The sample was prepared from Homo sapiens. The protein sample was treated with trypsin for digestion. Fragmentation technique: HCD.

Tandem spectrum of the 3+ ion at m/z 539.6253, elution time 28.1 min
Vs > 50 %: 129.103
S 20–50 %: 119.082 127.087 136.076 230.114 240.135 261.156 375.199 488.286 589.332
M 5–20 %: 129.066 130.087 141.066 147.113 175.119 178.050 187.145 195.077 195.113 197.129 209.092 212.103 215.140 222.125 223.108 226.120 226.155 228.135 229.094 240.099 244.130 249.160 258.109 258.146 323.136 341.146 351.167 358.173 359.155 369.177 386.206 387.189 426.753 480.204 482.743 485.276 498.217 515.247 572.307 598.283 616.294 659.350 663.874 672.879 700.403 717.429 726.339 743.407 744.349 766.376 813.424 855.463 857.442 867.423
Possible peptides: {"TQEKEQIK(carb)TLNNK": "65%", "(carb)-TQEKEQIKTLNNK": "35%"}
The fragments leave the site open.
Protein: Keratin, type II cytoskeletal 8 (KRT8, P05787) | Location: 89-101 | Protein's organism: Homo sapiens | Measured neutral mass: 1615.854 Da
Annotated peaks for the leading candidate:
129.10,y(1)-18
589.33,y(5)
230.11,b(2)
375.20,y(3)
261.16,y(2)
488.29,y(4)
147.11,y(1)
743.41,y(6)-17
212.10,b(2)-18
130.09,y(1)-17
244.13,b(4)^2
369.18,EKE-18 internal
358.17,y(3)-17
341.15,b(3)-18
598.28,b(5)-18
744.35,b(6)
572.31,y(5)-17
515.25,QEKE internal
726.34,b(6)-18
359.16,b(3)
616.29,b(5)
387.19,EKE internal
386.21,QEK internal
857.44,b(7)